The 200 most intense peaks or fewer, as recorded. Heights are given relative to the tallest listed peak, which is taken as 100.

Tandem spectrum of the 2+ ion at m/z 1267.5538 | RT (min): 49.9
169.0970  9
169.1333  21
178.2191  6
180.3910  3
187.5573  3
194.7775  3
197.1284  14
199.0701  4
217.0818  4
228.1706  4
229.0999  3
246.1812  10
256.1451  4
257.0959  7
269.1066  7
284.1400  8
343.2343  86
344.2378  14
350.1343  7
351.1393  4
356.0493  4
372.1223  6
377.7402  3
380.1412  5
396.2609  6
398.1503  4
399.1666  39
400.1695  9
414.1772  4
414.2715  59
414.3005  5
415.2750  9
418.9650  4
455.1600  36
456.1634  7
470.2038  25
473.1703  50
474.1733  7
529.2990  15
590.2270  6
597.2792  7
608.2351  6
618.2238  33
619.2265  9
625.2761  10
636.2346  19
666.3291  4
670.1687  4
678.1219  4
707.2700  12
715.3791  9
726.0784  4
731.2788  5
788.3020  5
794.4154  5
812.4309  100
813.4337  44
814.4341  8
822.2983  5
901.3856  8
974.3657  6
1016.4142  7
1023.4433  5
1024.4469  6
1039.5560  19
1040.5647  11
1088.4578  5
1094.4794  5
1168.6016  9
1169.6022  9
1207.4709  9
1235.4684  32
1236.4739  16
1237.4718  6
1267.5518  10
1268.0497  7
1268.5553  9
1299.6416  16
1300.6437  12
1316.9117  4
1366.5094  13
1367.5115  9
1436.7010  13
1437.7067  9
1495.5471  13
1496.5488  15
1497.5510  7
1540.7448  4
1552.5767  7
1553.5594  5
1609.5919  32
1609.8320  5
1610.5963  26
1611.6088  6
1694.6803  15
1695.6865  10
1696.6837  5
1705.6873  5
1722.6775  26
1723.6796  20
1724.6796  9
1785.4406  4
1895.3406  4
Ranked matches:
1. C[Pyro-carbamidomethyl]LDTYADFEHMEGGIPWDAPVK (fair, 75%)
What each peak is:
mz,ion
169.0970,AP internal
169.1333,PV-CO internal
197.1284,PV internal
199.0701,DT-H2O internal
217.0818,DT internal
228.1706,y2-H2O
229.0999,a2
246.1812,y2
256.1451,PW-CO internal
257.0959,b2
269.1066,HM internal
284.1400,PW internal
343.2343,y3
344.2378,y3 isotope
350.1343,YAD internal
351.1393,YAD internal isotope
372.1223,b3
380.1412,EHM-H2O internal
396.2609,y4-H2O
398.1503,EHM internal
399.1666,PWD internal
400.1695,PWD internal isotope
414.1772,FEH internal
414.2715,y4
415.2750,y4 isotope
455.1600,b4-H2O
456.1634,b4-H2O isotope
470.2038,PWDA internal
473.1703,b4
474.1733,b4 isotope
529.2990,y5
608.2351,a5
618.2238,b5-H2O
619.2265,b5-H2O isotope
636.2346,b5
666.3291,PWDAPV internal
707.2700,b6
715.3791,y6
794.4154,y7-H2O
812.4309,y7
813.4337,y7 isotope
814.4341,y7 2nd isotope
822.2983,b7
1039.5560,y10
1040.5647,y10 isotope
1168.6016,y11
1169.6022,y11 isotope
1207.4709,a10
1235.4684,b10
1236.4739,b10 isotope
1237.4718,b10 2nd isotope
1267.5518,p^2+
1268.0497,p^2+ isotope
1268.5553,p^2+ 2nd isotope
1299.6416,y12
1300.6437,y12 isotope
1366.5094,b11
1367.5115,b11 isotope
1436.7010,y13
1437.7067,y13 isotope
1495.5471,b12
1496.5488,b12 isotope
1497.5510,b12 2nd isotope
1552.5767,b13
1609.5919,b14
1610.5963,b14 isotope
1611.6088,b14 2nd isotope
1694.6803,a15
1695.6865,a15 isotope
1696.6837,a15 2nd isotope
1722.6775,b15
1723.6796,b15 isotope
1724.6796,b15 2nd isotope

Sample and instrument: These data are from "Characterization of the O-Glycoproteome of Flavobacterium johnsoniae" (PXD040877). Source organism: Flavobacterium johnsoniae UW101. Sample details: strain: UW101; extract: SDS-PAGE gel bands, trypsin digest. enzyme=trypsin. The instrument in this experiment was Orbitrap Fusion Lumos.